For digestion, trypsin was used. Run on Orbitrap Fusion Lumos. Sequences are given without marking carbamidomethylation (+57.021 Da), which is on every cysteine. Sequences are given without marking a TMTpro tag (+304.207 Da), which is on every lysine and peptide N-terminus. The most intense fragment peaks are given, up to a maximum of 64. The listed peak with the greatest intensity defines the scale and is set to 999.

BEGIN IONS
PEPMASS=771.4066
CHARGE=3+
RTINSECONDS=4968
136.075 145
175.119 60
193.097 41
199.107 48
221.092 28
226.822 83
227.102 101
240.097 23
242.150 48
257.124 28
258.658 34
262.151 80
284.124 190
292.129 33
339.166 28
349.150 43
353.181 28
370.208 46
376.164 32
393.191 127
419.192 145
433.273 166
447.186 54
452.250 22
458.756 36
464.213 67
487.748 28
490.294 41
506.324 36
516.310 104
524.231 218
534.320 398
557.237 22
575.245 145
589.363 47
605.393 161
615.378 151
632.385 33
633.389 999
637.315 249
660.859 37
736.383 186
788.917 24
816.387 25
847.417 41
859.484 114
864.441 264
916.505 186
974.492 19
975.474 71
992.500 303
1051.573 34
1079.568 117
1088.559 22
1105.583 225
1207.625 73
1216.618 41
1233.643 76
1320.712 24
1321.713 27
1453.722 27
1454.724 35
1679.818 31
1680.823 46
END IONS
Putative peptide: QTVPEGYQLQQVLMMSR
Certainty: 99%
PTMs: only the fixed ones; Monoisotopic mass: 2311.1989 Da; Precursor mass error: -0.4 ppm; Explained intensity: 89%; Cleavages seen: 15 of 16; Neutral mass: 2311.198 Da
Matched peaks:
ion	m/z
y1	175.12
y2	262.15
y3	393.19
y4	524.23
y5	637.32
y6	736.38
y7	864.44
y8	992.50
y9	1105.58
y10	1233.64
y12	1453.72
y14	1679.82
b1	433.27
b2	534.32
b3	633.39
b5	859.48
b6	916.51
b7	1079.57
b8	1207.63
b9	1320.71
y3-NH3	376.16
y7-NH3	847.42
y8-H2O	974.49
y8-NH3	975.47
y8-H2O++	487.75
y9-NH3	1088.56
y10-NH3	1216.62
b2-H2O	516.31
b3-H2O	615.38
a2	506.32
a3	605.39
a7	1051.57
int. GY-CO	193.10
int. PE-CO	199.11
int. GY	221.09
int. PE	227.10
int. QL	242.15
int. QQ	257.12
int. PEG	284.12
int. YQ	292.13
int. GYQ	349.15
int. QLQ	370.21
int. PEGY	447.19
int. PEGYQ	575.25
immonium Y	136.08
b9 isotope	1321.71
y12 isotope	1454.72
y14 isotope	1680.82